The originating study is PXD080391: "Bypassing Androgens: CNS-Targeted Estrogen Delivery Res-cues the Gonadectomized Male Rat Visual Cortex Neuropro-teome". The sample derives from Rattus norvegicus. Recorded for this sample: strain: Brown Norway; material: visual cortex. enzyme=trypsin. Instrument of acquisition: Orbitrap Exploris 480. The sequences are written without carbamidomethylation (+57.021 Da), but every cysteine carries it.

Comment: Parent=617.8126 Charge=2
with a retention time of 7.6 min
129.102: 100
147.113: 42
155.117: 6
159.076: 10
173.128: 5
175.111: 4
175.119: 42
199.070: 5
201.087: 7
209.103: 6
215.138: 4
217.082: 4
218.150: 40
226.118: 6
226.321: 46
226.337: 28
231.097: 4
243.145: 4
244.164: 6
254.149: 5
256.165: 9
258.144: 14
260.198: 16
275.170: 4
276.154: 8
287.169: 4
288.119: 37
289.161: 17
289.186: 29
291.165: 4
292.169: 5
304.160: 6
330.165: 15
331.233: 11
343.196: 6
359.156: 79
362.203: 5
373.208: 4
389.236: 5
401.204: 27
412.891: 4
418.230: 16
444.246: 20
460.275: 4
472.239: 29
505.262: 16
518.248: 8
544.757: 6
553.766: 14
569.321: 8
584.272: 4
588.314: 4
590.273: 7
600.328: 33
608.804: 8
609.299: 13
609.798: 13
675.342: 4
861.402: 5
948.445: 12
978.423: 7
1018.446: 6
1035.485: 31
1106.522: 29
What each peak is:
147.113 → y(1) +K
276.154 → y(2) +E
675.342 → y(5) +NRE
948.445 → y(7) +SW
1035.485 → y(8) +S
518.248 → y(8)++
1106.522 → y(9) +A
553.766 → y(9)++
287.169 → b(3) +KAS
544.757 → b(9)++
129.102 → y(1)-H2O
258.144 → y(2)-H2O
1018.446 → y(8)-NH3
608.804 → p-H2O++
609.299 → p-NH3++
609.798 → p-NH3++ iso1
Best hit: KASSWNREEK - 99%
Precursor mass error: +0.4 ppm
Matched intensity: 32%
Precursor neutral mass: 1233.611 Da